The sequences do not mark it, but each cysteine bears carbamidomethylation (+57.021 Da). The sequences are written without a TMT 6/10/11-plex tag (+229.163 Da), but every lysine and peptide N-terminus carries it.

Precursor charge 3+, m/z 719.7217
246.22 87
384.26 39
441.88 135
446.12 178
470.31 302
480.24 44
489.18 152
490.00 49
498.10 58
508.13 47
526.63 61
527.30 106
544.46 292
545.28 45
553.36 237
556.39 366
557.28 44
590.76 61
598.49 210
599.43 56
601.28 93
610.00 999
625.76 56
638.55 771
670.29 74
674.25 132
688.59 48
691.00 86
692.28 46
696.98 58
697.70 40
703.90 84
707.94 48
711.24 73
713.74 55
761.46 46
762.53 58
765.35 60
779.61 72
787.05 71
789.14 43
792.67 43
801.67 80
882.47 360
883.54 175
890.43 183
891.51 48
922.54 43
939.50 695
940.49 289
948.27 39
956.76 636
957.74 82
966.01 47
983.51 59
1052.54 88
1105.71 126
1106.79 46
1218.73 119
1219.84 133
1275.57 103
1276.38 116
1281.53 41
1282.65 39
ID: ALAIYESQLGPDNPNVAR
Conf.: confident
Other possibilities: nothing close
Theoretical neutral mass: 2156.1429 Da | Share of listed intensity explained: 68% | Protein: Kinesin light chain 4 (Klc4, Q9DBS5) | Residues: 363-380 | Species: Mus musculus
Identified fragments: 610.00 [b(9)++]; 638.55 [b(10)++]; 939.50 [y(9)]; 956.76 [b(16)++]; 556.39 [y(5)]; 882.47 [y(8)]; 470.31 [y(9)++]; 940.49 [y(9) isotope]; 553.36 [b(8)++]; 598.49 [b(4)]; 890.43 [b(6)]; 883.54 [y(8) isotope]; 441.88 [y(8)++]; 1105.71 [b(8)]; 1218.73 [b(9)]; 1052.54 [y(10)]; 246.22 [y(2)]; 801.67 [b(13)++]; 670.29 [y(6)]; 590.76 [y(11)++]; 599.43 [b(4) isotope]; 891.51 [b(6) isotope]; 1106.79 [b(8) isotope]; 761.46 [b(5)]; 557.28 [y(5) isotope]

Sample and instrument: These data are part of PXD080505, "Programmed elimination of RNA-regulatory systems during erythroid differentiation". The study's record names Homo sapiens and Mus musculus. The study asks how the CTLH (GID) ubiquitin ligase complex, directed by YPEL5, eliminates RNA-regulatory proteins during late erythropoiesis. These runs are the 12 basic reversed-phase fractions of one TMT-multiplexed proteomics experiment on sorted blood reticulocytes, apparently comparing mice deficient in UBE2H or MAEA (CTLH pathway components) with controls. Cleaved with trypsin. Fragmented by CID. Expect fragment mass errors of up to 0.5 m/z.